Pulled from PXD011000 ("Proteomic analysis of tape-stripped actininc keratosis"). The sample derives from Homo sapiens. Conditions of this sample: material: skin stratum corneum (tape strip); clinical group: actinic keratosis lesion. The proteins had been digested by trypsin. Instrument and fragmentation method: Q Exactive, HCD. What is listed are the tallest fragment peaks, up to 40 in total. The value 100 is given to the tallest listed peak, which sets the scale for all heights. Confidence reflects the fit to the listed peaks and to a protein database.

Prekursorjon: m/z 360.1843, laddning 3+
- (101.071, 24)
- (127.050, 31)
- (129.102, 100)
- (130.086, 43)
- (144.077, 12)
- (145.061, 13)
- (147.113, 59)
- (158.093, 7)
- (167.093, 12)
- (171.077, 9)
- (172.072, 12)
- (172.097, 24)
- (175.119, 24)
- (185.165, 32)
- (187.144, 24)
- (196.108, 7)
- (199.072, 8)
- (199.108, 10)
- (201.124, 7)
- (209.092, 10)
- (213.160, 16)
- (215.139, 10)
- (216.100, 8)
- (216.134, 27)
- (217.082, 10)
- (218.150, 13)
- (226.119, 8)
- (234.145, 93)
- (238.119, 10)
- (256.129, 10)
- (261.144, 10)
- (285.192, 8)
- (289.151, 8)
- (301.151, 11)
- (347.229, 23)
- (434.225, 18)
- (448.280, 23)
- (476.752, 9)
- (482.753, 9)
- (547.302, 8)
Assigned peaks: y1 +K at 147.113, y2 +S at 234.145, y3 +L at 347.229, y4 +T at 448.280, b2 +[Carbamidomethyl]-DK at 301.151, y1-18 at 129.102, y1-17 at 130.086, y2-18 at 216.134, a1 at 145.061
Call: [Carbamidomethyl]-DKNTDTLSK (confidence 0.70)